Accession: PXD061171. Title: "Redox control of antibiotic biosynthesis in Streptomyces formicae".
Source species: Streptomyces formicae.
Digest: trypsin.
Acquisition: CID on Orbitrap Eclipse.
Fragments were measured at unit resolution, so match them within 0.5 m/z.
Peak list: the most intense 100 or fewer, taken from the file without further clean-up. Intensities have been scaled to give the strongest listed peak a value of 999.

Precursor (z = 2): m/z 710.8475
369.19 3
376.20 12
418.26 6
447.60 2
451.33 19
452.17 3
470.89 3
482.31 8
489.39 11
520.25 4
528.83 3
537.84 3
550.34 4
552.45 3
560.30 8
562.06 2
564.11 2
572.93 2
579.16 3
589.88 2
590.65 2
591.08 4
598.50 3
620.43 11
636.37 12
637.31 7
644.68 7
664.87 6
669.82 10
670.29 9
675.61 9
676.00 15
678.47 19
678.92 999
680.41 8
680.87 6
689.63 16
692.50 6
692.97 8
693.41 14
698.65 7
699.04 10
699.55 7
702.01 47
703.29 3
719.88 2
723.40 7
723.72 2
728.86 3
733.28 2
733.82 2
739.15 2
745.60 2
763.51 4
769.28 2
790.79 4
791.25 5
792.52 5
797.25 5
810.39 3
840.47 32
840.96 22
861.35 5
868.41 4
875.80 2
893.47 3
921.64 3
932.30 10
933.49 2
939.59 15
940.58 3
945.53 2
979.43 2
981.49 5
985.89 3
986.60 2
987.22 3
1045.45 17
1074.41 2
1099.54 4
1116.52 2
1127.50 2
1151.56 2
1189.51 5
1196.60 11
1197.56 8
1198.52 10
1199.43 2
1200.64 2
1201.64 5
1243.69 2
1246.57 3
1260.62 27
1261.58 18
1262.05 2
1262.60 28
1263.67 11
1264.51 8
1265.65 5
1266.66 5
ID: (+304.21)-ALAYSEC(+57.02)M(+15.99)R
Confidence in the match: very likely
PTMs: a TMTpro tag on the N-terminus, carbamidomethylation on C7 and oxidation on M8 | Calculated monoisotopic mass: 1419.6811 Da | Error: -0.5 ppm | Explained intensity: 3% | Precursor neutral mass: 1419.680 Da
Fragment matches: [(702.01, "prec-H2O++")]